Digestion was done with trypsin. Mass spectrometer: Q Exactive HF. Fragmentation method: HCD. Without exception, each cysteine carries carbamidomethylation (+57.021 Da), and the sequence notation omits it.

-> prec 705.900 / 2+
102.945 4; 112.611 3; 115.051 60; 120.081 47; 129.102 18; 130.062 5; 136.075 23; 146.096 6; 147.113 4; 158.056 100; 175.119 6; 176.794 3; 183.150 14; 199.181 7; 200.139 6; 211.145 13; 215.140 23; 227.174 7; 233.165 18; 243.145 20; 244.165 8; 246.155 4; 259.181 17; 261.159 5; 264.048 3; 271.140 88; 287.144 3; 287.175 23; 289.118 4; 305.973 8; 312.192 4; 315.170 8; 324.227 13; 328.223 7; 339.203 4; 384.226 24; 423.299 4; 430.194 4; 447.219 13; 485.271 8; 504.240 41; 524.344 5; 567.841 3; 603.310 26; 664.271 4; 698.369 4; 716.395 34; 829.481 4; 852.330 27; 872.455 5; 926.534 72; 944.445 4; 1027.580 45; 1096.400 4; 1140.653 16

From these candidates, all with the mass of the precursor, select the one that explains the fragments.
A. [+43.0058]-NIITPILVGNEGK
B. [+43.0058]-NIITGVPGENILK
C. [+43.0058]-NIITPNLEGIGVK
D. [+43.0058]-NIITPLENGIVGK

A, that is, [+43.0058]-NIITPILVGNEGK. Series b and y, matched ions: 13 for A, 8 for B, 9 for C and 10 for D.

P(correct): 0.90
Annotation: {"158.056": "b1", "271.140": "b2", "926.534": "y9", "1027.580": "y10", "504.240": "y5", "716.395": "y7", "603.310": "y6", "384.226": "b3", "215.140": "internal IT", "243.145": "a2", "129.102": "y1-H2O", "1140.653": "y11", "183.150": "internal PI-CO", "324.227": "internal PIL", "447.219": "y4", "211.145": "internal PI", "485.271": "b4", "315.170": "y3-H2O", "199.181": "internal II-CO", "227.174": "internal II", "328.223": "internal IIT", "130.062": "a1", "430.194": "y4-NH3", "829.481": "y8", "147.113": "y1", "423.299": "internal PILV", "312.192": "internal ITP"}